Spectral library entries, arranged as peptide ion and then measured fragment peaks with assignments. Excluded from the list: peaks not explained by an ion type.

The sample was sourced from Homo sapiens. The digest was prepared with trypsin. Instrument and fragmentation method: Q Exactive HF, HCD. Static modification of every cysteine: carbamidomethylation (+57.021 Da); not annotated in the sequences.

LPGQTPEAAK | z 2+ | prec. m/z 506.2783
101.071   9.3% Q immonium
102.056   12.8% E immonium
129.102   100.0% y1-H2O
130.087   24.2% y1-NH3
147.113   47.6% y1
183.149   14.5% a2
201.122   7.7% y2-NH3
218.149   10.1% y2
258.143   7.7% y5++
283.140   12.2% internal PGQ
289.185   9.4% y3
384.185   7.2% internal PGQT
440.731   5.9% y9-H2O++
441.222   7.4% y9-NH3++
449.735   75.9% y9++
515.284   23.4% y5
616.333   13.4% y6
744.378   7.5% y7
801.411   38.4% y8
898.460   15.0% y9
Match confidence: secure, 99%